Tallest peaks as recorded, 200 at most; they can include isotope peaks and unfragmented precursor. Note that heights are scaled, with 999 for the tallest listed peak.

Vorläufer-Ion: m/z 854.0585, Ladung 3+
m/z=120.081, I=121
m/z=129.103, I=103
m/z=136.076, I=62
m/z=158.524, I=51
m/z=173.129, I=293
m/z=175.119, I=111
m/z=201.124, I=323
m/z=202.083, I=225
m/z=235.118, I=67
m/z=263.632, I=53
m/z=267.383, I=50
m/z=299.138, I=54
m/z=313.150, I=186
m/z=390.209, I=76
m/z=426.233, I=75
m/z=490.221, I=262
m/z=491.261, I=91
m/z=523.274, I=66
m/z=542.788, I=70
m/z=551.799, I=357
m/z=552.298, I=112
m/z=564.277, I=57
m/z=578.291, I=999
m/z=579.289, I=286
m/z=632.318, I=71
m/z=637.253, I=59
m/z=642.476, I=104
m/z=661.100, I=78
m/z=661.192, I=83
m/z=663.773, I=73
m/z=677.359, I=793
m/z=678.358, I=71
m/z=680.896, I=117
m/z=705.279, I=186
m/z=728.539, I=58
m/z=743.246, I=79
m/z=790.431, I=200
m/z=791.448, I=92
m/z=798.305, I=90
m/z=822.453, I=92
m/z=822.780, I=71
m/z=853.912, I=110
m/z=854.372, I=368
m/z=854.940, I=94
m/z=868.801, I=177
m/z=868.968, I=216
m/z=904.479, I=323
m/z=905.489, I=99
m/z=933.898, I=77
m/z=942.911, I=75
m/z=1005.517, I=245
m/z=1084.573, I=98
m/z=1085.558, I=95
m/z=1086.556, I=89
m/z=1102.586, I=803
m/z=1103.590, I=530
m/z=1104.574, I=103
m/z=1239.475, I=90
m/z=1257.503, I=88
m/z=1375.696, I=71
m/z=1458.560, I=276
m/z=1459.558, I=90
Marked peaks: {"173.129": "a2+", "175.119": "y1+", "201.124": "b2+", "202.083": "internal SN", "235.118": "internal PH", "299.138": "internal SNP", "313.150": "internal NPT", "390.209": "y3+", "426.233": "internal PTNL", "491.261": "y4+", "542.788": "y10-H2O++", "551.799": "y10++", "552.298": "y10++ M+1", "564.277": "b5+", "578.291": "y5+", "579.289": "y5+ M+1", "663.773": "b13-H2O++", "677.359": "y6+", "678.358": "y6+ M+1", "790.431": "y7+", "904.479": "y8+", "905.489": "y8+ M+1", "933.898": "b18-NH3++", "1005.517": "y9+", "1084.573": "y10-H2O+", "1085.558": "y10-NH3+", "1086.556": "y10-NH3+ M+1", "1102.586": "y10+", "1103.590": "y10+ M+1", "1239.475": "b12-H2O+", "1257.503": "b12+", "1458.560": "b14+", "1459.558": "b14+ M+1"}
ID: SLEPHSDSMDSASNPTNLVSTSQR, 99%
Elemental formula: C102H166N32O43S | Calculated mass: 2559.1507 Da | Matched intensity: 70% | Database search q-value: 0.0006 | Protein match: Polycomb protein SCMH1 (SCMH1, Q96GD3) | Species: Homo sapiens | Neutral mass: 2559.154 Da | Order not fixed by the main ion series: S1-L2, E3-H5, S6-A12, S13-N14, S22-Q23

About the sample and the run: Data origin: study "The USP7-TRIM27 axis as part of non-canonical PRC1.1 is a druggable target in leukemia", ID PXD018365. This sample is of Homo sapiens origin. The study examines how the deubiquitinase USP7 and TRIM27 contribute to the non-canonical PRC1.1 Polycomb complex in leukemia cells. GFP-tagged Polycomb subunits or USP7 were pulled down from K562 nuclear extracts, and interactors were quantified label-free. Pull-downs compared USP7 inhibitor (P22077) treatment with DMSO vehicle. Protease: trypsin. The measurements used Q Exactive as the mass spectrometer and HCD for fragmentation.